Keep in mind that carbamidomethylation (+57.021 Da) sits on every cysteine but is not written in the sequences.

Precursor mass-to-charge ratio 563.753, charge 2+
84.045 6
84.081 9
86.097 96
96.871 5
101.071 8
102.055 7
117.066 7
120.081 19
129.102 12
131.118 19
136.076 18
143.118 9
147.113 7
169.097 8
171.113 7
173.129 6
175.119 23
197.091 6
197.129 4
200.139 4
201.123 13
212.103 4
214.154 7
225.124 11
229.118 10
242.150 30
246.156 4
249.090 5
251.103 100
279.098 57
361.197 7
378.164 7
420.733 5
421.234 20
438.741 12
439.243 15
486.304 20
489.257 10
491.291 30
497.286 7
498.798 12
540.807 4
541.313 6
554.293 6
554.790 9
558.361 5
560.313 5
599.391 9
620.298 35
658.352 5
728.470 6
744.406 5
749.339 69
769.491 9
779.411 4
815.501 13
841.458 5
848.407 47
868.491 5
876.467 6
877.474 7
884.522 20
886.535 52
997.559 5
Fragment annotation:
84.045  imm. E-H2O
101.071  imm. Q
102.055  imm. E
136.076  imm. Y
175.119  y1
251.103  a2
279.098  b2
361.197  y2
378.164  b3
489.257  y3
620.298  y4
749.339  y5
848.407  y6
Top hit: DYVEMQWR - 0.99
Molecular formula: C50H71N13O15S | Calculated monoisotopic mass: 1125.4913 Da | Intensity explained: 39% | Cleavages seen: 6 of 7 | Measured neutral mass: 1125.491 Da | Stretches of unproven order: D1-Y2
Further peaks fit a co-eluting peptide: LQASGLVQALK, charge 2, m/z 564.34; its peaks: y1 147.113, b2 242.150, y5 558.361, y7 728.470, y8 815.501, b9 868.491, y9 886.535

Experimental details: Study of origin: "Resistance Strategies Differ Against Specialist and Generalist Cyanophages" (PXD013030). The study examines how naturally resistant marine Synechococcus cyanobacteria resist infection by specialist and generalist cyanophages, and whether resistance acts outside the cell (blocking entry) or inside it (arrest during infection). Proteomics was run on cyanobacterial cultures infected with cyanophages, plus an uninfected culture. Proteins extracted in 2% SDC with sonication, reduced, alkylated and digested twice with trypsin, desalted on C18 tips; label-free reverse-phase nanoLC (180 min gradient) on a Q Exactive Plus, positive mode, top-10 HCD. Sample conditions: organism: Synechococcus; treatment: cyanophage infection. Peptides were generated by digestion with trypsin. For these spectra the fragmentation method was HCD.